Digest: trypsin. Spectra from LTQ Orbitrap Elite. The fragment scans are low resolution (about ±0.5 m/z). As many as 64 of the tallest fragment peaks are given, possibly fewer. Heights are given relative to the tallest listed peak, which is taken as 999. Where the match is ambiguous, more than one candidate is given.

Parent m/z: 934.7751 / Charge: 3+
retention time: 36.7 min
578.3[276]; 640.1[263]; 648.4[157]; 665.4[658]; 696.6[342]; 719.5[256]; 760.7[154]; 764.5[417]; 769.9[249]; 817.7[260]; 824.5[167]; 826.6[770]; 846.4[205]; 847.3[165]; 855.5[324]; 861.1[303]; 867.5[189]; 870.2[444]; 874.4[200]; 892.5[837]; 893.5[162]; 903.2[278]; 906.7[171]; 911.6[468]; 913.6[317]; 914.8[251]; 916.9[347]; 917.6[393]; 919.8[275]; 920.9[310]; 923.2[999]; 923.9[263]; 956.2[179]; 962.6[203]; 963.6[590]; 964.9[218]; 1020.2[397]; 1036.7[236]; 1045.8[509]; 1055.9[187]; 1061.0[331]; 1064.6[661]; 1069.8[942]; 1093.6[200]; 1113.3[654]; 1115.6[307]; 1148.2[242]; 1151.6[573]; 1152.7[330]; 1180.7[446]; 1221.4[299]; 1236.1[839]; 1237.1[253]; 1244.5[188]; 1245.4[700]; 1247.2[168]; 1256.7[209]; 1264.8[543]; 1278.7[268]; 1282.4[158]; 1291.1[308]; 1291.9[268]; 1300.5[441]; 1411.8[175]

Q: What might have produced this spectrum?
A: RYEQAANEMGQLM(+15.99)LSTAQVSSESAGK, 95%

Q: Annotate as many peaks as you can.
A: {"y6": 578.3, "y7": 665.4, "y8": 764.5, "y9": 892.5, "y10": 963.6, "y11": 1064.6, "y12": 1151.6, "y14": 1411.8, "y17(2+)": 855.5, "b5": 648.4, "b6": 719.5, "b8": 962.6, "b9": 1093.6, "b11": 1278.7, "b11(2+)": 640.1, "b12(2+)": 696.6, "b13(2+)": 769.9, "b14(2+)": 826.6, "b15(2+)": 870.2, "b17(2+)": 956.2, "b18(2+)": 1020.2, "b19(2+)": 1069.8, "b20(2+)": 1113.3, "b22(2+)": 1221.4, "b24(2+)": 1300.5, "y18(2+) or b16(2+)": 920.9, "b23(2+) or y13": 1264.8, "y9+i": 893.5, "y12+i": 1152.7}

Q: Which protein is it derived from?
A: AB hydrolase-1 domain-containing protein (Tb07.15M23.630, Q57Y49), residues 337 to 362.